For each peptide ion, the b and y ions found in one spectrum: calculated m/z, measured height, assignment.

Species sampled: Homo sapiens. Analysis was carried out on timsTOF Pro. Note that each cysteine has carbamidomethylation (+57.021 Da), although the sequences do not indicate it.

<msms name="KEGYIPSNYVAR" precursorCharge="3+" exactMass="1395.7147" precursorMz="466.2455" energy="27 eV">
<Mz>296.160 345.224 478.230 526.756 541.785 591.314 634.817 919.500</Mz>
<RelativeIntensity>5928 8271 8022 8706 10000 2284 6543 555</RelativeIntensity>
<assignment>"b(5)(2+)" "y(3)" "b(4)" "b(9)(2+)" "y(9)(2+)" "b(5)" "y(11)(2+)" "y(8)"</assignment>
</msms>

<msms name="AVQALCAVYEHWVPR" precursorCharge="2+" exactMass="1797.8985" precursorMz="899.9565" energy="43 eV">
<Mz>272.172 299.171 370.208 371.240 483.293 557.319 643.323 694.378 714.360 813.429 823.421 976.492 986.484 1085.553 1105.535 1156.590 1242.594 1316.620 1428.673 1429.704 1500.742 1527.741 1628.800</Mz>
<RelativeIntensity>5522 3074 7319 2162 5312 8384 1771 9038 5259 4375 8438 1328 10000 3621 1302 4324 1901 7031 3542 1459 3438 2629 1381</RelativeIntensity>
<assignment>"y(2)" "b(3)" "b(4)" "y(3)" "b(5)" "y(4)" "b(6)" "y(5)" "b(7)" "b(8)" "y(6)" "b(9)" "y(7)" "y(8)" "b(10)" "y(9)" "b(11)" "y(10)" "b(12)" "y(11)" "y(12)" "b(13)" "y(13)"</assignment>
</msms>

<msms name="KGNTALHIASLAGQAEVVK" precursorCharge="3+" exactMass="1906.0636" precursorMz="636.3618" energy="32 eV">
<Mz>246.181 345.250 361.701 401.227 418.243 453.761 472.251 474.292 497.277 545.329 585.336 589.338 593.346 617.849 673.388 681.878 717.397 722.394 730.409 801.446 804.459 831.452 835.478 880.986 889.992 906.516 914.531 993.548 1001.563 1072.600 1177.669 1185.684 1234.690 1362.749</Mz>
<RelativeIntensity>6646 6646 5938 5420 8774 6519 3354 5420 6450 4451 10000 6450 7290 6519 6582 839 7095 5483 7354 6841 5098 4387 3225 7290 4646 5869 4451 4709 4775 7095 4324 4709 3162 5098</RelativeIntensity>
<assignment>"y(2)" "y(3)" "b(7)(2+)" "y(8)(2+)" "b(8)(2+)" "b(9)(2+)" "b(5)" "y(4)" "b(10)(2+)" "y(5)" "b(6)" "b(12)(2+)" "y(12)(2+)" "b(13)(2+)" "y(6)" "b(14)(2+)" "b(15)(2+)" "b(7)" "y(7)" "y(8)" "y(16)(2+)" "b(17)(2+)" "b(8)" "b(18)(2+)" "y(18)(2+)" "b(9)" "y(9)" "b(10)" "y(10)" "y(11)" "b(12)" "y(12)" "b(13)" "b(14)"</assignment>
</msms>

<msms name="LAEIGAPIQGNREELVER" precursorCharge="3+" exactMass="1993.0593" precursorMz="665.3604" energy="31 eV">
<Mz>314.171 427.255 615.315 720.384 755.902 784.413 840.955 905.476</Mz>
<RelativeIntensity>3652 2174 2869 10000 3914 4175 3391 6479</RelativeIntensity>
<assignment>"b(3)" "b(4)" "y(10)(2+)" "y(12)(2+)" "y(13)(2+)" "y(14)(2+)" "y(15)(2+)" "y(16)(2+)"</assignment>
</msms>

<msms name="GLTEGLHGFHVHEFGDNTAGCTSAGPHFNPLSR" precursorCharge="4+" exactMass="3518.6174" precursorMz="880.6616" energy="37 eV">
<Mz>272.160 383.198 458.225 472.288 484.259 512.770 525.262 548.288 571.309 574.796 586.331 591.804 642.328 643.325 707.847 708.367 722.344 733.399 750.854 765.389 781.381 786.373 809.892 836.897 867.405 870.458 893.918 912.457 924.427 951.432 967.511 979.942 1010.469 1024.532 1049.516 1053.477 1095.569 1117.998 1118.995 1148.585 1169.519 1182.601 1186.527 1248.553 1277.064 1283.649 1285.644 1500.701</Mz>
<RelativeIntensity>3320 2974 4709 5947 7261 3667 5830 8032 5176 5327 3513 2510 4866 6602 10000 6025 2588 8184 3167 2625 4209 5137 2974 3591 3823 3127 3823 4673 3860 6177 2856 5059 3167 2085 6602 4595 4324 3860 3167 3745 4941 2471 5366 2278 3206 1853 1235 2317</RelativeIntensity>
<assignment>"b(3)" "b(8)(2+)" "b(5)" "y(4)" "y(8)(2+)" "y(9)(2+)" "b(10)(2+)" "y(10)(2+)" "b(6)" "b(11)(2+)" "y(5)" "y(11)(2+)" "y(12)(2+)" "b(12)(2+)" "b(13)(2+)" "b(7)" "y(13)(2+)" "y(6)" "y(14)(2+)" "b(8)" "b(14)(2+)" "y(15)(2+)" "b(15)(2+)" "y(16)(2+)" "b(16)(2+)" "y(7)" "y(17)(2+)" "b(9)" "b(17)(2+)" "y(18)(2+)" "y(8)" "y(19)(2+)" "b(19)(2+)" "y(9)" "b(10)" "y(20)(2+)" "y(10)" "y(21)(2+)" "b(21)(2+)" "b(11)" "b(22)(2+)" "y(11)" "y(22)(2+)" "b(24)(2+)" "b(25)(2+)" "y(12)" "b(12)" "y(14)"</assignment>
</msms>

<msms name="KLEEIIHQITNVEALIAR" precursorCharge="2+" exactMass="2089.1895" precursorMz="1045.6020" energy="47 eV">
<Mz>543.361 613.356 672.404 986.563 1104.641 1364.765</Mz>
<RelativeIntensity>4968 5688 3137 3398 10000 1372</RelativeIntensity>
<assignment>"y(5)" "b(5)" "y(6)" "y(9)" "b(9)" "y(12)"</assignment>
</msms>

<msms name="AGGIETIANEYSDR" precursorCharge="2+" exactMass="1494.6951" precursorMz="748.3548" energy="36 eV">
<Mz>377.178 540.241 783.327 854.364 967.448 1068.496 1197.538</Mz>
<RelativeIntensity>7300 6279 803 10000 6206 4817 1752</RelativeIntensity>
<assignment>"y(3)" "y(4)" "y(6)" "y(7)" "y(8)" "y(9)" "y(10)"</assignment>
</msms>

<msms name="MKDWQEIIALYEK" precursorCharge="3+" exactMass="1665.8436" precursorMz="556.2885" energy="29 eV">
<Mz>260.143 409.679 439.219 552.303 623.340 689.308 736.424 818.350 849.508 931.434 978.551 1115.555</Mz>
<RelativeIntensity>10000 7588 8105 9570 5688 5259 9741 6982 2932 7500 8447 4915</RelativeIntensity>
<assignment>"b(2)" "b(6)(2+)" "y(3)" "y(4)" "y(5)" "b(5)" "y(6)" "b(6)" "y(7)" "b(7)" "y(8)" "b(9)"</assignment>
</msms>